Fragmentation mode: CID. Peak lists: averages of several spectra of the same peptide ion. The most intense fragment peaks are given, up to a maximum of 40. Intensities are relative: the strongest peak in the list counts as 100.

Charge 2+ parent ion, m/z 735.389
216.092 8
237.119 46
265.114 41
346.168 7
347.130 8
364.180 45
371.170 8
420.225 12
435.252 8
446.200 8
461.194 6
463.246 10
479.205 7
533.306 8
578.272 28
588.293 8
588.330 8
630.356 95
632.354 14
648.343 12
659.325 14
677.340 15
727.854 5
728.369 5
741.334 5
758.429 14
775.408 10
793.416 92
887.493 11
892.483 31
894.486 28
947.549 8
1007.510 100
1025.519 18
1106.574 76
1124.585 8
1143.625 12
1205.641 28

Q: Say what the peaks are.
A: 237.119 a2, 265.114 b2, 346.168 b3-H2O, 364.180 b3, 371.170 int(PLC(+57.02)), 420.225 y3, 435.252 a4, 463.246 b4, 533.306 y4, 578.272 b5, 630.356 y5, 659.325 b6-H2O, 677.340 b6, 793.416 y6, 892.483 y7, 1007.510 y8, 1106.574 y9, 1205.641 y10

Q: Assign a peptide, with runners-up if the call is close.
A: TYVVDVYPLC(+57.02)LK 99%